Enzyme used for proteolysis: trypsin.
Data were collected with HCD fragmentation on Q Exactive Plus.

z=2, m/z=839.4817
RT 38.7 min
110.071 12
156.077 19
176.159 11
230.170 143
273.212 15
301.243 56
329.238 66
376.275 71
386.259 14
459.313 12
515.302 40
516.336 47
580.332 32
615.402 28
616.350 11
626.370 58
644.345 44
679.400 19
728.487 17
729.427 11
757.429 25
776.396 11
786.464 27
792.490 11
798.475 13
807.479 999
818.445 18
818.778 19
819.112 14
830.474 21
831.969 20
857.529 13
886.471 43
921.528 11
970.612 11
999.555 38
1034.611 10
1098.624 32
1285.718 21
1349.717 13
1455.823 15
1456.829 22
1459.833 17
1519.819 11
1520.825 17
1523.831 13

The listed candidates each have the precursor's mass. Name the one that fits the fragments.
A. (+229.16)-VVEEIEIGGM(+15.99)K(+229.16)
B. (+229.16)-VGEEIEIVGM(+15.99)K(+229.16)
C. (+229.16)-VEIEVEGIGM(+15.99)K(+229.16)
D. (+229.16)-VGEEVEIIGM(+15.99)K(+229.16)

B; (+229.16)-VGEEIEIVGM(+15.99)K(+229.16). Number of matched b and y ions: 5 for A, 15 for B, 5 for C and 9 for D.

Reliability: 99%
Ion assignments: cleaved tag = 230.17, a1 = 301.24, b1 = 329.24, y1 = 376.28, b2 = 386.26, y2-CH4SO = 459.31, b3 = 515.30, y3-CH4SO = 516.34, y3 = 580.33, y4-CH4SO = 615.40, a4 = 616.35, b4 = 644.35, y4 = 679.40, y5-CH4SO = 728.49, b5 = 757.43, y5 = 792.49, precursor-CH4SO^2 = 807.48, precursor-H2O^2 = 830.47, y6-CH4SO = 857.53, b6 = 886.47, y6 = 921.53, y7-CH4SO = 970.61, b7 = 999.56, y7 = 1034.61, b8 = 1098.62, y10-CH4SO = 1285.72, y10 = 1349.72